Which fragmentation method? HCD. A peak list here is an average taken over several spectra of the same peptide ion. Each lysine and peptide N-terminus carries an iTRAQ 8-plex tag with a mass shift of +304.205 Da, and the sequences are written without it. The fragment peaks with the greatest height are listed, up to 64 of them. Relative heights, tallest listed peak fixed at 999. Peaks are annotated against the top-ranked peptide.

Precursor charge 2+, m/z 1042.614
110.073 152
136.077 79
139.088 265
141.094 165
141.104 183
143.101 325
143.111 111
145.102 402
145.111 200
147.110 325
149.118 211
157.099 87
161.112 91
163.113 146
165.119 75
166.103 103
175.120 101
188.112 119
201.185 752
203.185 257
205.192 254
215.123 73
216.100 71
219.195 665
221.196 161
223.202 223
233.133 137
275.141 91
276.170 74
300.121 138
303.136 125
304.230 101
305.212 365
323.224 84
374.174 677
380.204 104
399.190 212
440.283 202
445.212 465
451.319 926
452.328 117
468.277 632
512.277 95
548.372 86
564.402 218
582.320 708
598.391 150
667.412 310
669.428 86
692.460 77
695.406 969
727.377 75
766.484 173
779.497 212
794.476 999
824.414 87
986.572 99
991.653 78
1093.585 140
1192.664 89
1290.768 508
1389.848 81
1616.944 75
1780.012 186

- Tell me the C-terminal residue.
  Lysine, written K.

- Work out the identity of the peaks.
  451.319 = y(1) +K, 564.402 = y(2) +I, 692.460 = y(3) +Q, 779.497 = y(4) +S, 991.653 = y(6) +VI, 1290.768 = y(9) +PSD, 1389.848 = y(10) +V, 1616.944 = y(12) +NL, 468.277 = b(1) +Y, 582.320 = b(2) +N, 695.406 = b(3) +L, 794.476 = b(4) +V, 1093.585 = b(7) +PSD, 1192.664 = b(8) +V, 440.283 = a(1), 667.412 = a(3), 766.484 = a(4), 216.100 = internal SQ, 300.121 = internal PSD, 399.190 = internal VPSD, 512.277 = internal PSDVI, 136.077 = immonium Y, 305.212 = tag ion, 452.328 = y(1) isotope

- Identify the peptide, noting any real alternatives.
  1. YNLVPSDVISQIK (very high)